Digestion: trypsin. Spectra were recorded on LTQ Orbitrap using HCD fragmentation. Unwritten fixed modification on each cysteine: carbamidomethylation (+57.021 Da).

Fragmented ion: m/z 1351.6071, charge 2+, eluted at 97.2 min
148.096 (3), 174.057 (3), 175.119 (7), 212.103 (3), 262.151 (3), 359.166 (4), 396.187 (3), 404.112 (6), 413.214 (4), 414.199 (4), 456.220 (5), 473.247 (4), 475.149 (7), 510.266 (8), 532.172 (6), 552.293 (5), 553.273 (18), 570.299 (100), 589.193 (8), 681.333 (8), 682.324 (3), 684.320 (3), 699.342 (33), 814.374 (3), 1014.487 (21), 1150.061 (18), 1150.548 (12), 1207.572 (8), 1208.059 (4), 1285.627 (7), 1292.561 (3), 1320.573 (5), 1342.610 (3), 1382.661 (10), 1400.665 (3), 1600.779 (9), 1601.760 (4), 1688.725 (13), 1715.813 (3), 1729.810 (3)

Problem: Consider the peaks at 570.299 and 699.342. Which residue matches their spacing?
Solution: The gap is 129.043, which matches glutamate (E), residue mass 129.043.

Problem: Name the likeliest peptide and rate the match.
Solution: [+42.0106]-MDDAGGLGGSGGFRPGVDSLDEPPNSR
ID confidence: firm
Runners-up: none

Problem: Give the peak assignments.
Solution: 174.057 = b1; 175.119 = y1; 212.103 = int PN; 262.151 = y2; 359.166 = y3-NH3; 396.187 = int PPNS; 404.112 = b3; 456.220 = y4-NH3; 473.247 = y4; 475.149 = b4; 532.172 = b5; 552.293 = y5-H2O; 553.273 = y5-NH3; 570.299 = y5; 589.193 = b6; 681.333 = y6-H2O; 682.324 = y6-NH3; 699.342 = y6; 814.374 = y7; 1014.487 = y9; 1150.061 = y24++; 1207.572 = y25++; 1320.573 = b14; 1342.610 = p-H2O++; 1382.661 = y13; 1688.725 = b18